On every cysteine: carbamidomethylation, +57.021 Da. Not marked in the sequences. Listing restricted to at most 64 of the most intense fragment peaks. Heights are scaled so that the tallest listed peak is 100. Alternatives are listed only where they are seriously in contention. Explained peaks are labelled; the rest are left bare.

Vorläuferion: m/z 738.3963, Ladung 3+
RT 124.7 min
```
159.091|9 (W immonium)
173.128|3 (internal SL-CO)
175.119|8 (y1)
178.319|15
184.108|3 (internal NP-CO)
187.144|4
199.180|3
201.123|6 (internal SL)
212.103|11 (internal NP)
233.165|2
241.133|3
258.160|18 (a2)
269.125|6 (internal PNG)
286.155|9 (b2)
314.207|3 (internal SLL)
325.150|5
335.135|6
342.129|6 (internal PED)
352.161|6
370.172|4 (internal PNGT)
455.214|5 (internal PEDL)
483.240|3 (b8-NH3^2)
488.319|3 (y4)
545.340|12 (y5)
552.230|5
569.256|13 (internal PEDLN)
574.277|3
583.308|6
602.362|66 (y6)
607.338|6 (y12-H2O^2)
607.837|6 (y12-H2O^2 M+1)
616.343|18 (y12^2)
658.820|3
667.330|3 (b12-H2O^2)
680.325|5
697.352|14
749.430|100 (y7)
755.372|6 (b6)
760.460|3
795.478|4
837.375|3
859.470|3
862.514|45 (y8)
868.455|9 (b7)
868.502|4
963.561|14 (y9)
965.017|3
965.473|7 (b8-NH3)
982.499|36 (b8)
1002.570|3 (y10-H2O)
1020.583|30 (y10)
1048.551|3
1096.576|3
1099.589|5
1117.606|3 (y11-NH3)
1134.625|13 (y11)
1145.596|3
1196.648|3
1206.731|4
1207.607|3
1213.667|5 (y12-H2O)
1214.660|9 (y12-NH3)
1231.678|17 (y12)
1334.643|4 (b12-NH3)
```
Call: WVKPEDLNPNGTLFGGSLLR
Probability: 99%
Also possible: -
Modifications: none | Formula: C101H157N27O29 | Explained intensity: 81% | Bond coverage: 13 of 19 | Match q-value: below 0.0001 | Measured neutral mass: 2212.167 Da

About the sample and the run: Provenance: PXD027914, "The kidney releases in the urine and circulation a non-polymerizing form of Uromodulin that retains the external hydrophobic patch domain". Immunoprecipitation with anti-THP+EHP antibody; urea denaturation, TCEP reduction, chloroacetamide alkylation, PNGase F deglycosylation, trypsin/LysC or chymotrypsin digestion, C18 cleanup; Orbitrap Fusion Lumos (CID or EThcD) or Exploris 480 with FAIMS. Sample conditions: organism: Homo sapiens; method: Orbitrap Fusion Lumos, trypsin digest, EThcD. Protein cleavage by trypsin. Fragmentation method: HCD.